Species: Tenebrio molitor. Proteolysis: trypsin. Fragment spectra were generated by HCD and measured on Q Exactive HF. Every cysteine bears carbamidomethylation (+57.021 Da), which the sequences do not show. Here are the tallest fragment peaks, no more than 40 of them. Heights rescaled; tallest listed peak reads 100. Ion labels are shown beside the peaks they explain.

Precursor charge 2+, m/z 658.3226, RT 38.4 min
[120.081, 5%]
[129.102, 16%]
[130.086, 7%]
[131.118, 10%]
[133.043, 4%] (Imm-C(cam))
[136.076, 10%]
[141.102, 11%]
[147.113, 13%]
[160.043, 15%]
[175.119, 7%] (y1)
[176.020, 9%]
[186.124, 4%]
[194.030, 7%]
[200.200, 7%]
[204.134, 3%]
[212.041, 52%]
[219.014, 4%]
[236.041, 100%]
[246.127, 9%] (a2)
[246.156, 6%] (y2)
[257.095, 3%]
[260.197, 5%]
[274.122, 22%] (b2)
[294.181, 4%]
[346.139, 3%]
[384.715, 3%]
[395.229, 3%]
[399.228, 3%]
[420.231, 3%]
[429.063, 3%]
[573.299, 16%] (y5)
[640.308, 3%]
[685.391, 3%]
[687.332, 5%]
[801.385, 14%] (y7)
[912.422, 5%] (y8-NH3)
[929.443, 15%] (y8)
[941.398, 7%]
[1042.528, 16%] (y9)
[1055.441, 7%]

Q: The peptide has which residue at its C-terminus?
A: The residue is arginine (R).

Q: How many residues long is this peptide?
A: 11 residues long.

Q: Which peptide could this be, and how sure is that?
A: LCIQNNPTEAR (very high)

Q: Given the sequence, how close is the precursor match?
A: The m/z calculates to 658.3248, so the error is -3.3 ppm.